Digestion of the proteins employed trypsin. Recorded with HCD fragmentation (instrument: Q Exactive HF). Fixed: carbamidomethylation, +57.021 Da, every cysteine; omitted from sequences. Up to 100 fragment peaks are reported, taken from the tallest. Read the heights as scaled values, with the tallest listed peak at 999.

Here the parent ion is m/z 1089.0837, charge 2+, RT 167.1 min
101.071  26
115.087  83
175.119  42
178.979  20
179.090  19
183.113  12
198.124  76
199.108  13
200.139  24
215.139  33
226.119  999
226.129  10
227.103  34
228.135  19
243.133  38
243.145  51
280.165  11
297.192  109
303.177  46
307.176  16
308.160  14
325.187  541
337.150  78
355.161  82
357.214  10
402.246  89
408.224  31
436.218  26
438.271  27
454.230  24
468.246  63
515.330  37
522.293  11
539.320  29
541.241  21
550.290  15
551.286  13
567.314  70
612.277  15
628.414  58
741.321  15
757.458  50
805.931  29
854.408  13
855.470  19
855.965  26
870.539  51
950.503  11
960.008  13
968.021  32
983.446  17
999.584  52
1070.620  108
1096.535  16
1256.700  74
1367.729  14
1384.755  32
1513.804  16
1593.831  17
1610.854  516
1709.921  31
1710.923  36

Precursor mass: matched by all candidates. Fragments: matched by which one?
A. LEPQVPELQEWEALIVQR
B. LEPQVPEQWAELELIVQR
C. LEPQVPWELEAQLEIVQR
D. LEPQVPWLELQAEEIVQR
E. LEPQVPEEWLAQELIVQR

Option B, LEPQVPEQWAELELIVQR. For the b and y ions, the match counts are 15 for A, 20 for B, 14 for C, 13 for D and 16 for E.

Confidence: 99%
Peak annotations: y1 (175.119); y2 (303.177); y3 (402.246); y4 (515.330); y5 (628.414); y6 (757.458); y7 (870.539); y8 (999.584); y9 (1070.620); y10 (1256.700); y11 (1384.755); y12 (1513.804); y13 (1610.854); y13²⁺ (805.931); y14 (1709.921); y14²⁺ (855.470); y16²⁺ (968.021); b2 (243.133); b4 (468.246); b5 (567.314); y11-NH3 (1367.729); y13-NH3 (1593.831); b5-NH3 (550.290); a2 (215.139); a5 (539.320); PQV internal (325.187); EPQ-H2O internal (337.150); EPQ internal (355.161); EPQV internal (454.230); PEQW internal (541.241); PQVPE internal (551.286); PEQWA internal (612.277); PEQWAE internal (741.321); immonium Q (101.071); y14²⁺ iso1 (855.965); y14 iso1 (1710.923)